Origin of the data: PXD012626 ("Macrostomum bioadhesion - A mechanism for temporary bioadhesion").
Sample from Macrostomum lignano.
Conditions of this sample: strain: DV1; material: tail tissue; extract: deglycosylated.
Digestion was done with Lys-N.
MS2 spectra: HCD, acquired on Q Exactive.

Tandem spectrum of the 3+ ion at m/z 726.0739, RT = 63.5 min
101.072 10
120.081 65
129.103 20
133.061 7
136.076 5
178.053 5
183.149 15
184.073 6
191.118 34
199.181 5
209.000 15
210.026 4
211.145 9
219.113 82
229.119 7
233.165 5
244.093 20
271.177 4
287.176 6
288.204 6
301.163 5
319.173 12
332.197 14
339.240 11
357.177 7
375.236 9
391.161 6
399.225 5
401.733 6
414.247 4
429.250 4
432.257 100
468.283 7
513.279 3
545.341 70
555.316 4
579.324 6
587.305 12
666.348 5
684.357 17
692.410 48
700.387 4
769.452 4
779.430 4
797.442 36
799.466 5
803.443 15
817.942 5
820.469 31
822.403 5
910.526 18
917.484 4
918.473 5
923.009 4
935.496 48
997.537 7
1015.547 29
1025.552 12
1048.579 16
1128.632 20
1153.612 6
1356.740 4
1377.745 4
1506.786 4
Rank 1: FALPIKESEIIDQFLGSRL
Confidence: secure
Modified residues: none
Molecular formula: C101H162N24O29
Error: +2.7 ppm
Backbone bonds with an ion: 15 of 18
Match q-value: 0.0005
Measured neutral mass: 2175.200 Da
Peptide ends: one end was not made by the enzyme
Stretches of unproven order: F1-A2, S8-E9, R18-L19
Identified fragments:
432.257: y4
219.113: b2
545.341: y5
120.081: imm F
935.496: y8
692.410: y6
191.118: a2
820.469: y7
1015.547: b9
1128.632: b10
244.093: DQ internal
684.357: PIKESE internal
1048.579: y9
803.443: y7-NH3
183.149: LP-CO internal
332.197: b3
339.240: PIK internal
101.072: imm Q
211.145: LP internal
375.236: y3
229.119: ID internal
357.177: IDQ internal
468.283: PIKE internal
997.537: b9-H2O
288.204: y2
391.161: DQF internal
401.733: y7-H2O²⁺
799.466: b7
817.942: y14²⁺
918.473: y8-NH3
301.163: GSR internal
917.484: y8-H2O
414.247: y4-H2O
1377.745: y12
429.250: b4
923.009: y16²⁺
555.316: PIKES internal
1356.740: b12
271.177: y2-NH3
1506.786: y13